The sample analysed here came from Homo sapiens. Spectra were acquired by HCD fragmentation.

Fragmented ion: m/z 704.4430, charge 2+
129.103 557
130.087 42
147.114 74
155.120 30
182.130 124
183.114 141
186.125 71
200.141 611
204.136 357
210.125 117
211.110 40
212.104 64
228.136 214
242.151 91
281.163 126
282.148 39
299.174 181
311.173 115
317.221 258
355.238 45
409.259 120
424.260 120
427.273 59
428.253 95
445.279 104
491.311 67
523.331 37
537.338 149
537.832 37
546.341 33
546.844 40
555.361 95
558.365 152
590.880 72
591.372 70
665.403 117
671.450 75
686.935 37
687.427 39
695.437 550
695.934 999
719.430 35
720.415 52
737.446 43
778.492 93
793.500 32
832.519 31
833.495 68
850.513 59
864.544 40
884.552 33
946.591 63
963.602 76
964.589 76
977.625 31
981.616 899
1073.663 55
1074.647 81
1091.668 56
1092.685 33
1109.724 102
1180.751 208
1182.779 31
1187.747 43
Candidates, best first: {"QVAKPNVILQIGK": 0.99}
Molecular formula: C64H114N18O17
Monoisotopic mass: 1406.8609 Da
Protein match: Activity-regulated cytoskeleton-associated protein (ARC, Q7LC44)
Taxon: Homo sapiens
Explained peaks: 129.103 = y1-H2O, 130.087 = y1-NH3, 147.114 = y1, 186.125 = y2-H2O, 200.141 = a2, 204.136 = y2, 210.125 = b2-H2O, 211.110 = b2-NH3, 212.104 = int(PN), 228.136 = b2, 242.151 = int(LQ), 281.163 = b3-H2O, 282.148 = b3-NH3, 299.174 = b3, 311.173 = b6-NH3++, 317.221 = y3, 355.238 = int(ILQ), 409.259 = b4-H2O, 424.260 = int(PNVI), 427.273 = b4, 428.253 = y4-NH3, 445.279 = y4, 491.311 = y9++, 537.338 = b10-H2O++, 546.341 = b10++, 546.844 = y10-NH3++, 555.361 = y10++, 558.365 = y5, 590.880 = y11++, 665.403 = int(PNVILQ), 671.450 = y6, 695.437 = prec-H2O++, 695.934 = prec-NH3++, 719.430 = b7-H2O, 720.415 = b7-NH3, 737.446 = b7, 832.519 = b8-H2O, 833.495 = b8-NH3, 850.513 = b8, 884.552 = y8, 946.591 = b9-NH3, 963.602 = b9, 964.589 = y9-NH3, 981.616 = y9, 1073.663 = b10-H2O, 1074.647 = b10-NH3, 1091.668 = b10, 1092.685 = y10-NH3, 1109.724 = y10, 1180.751 = y11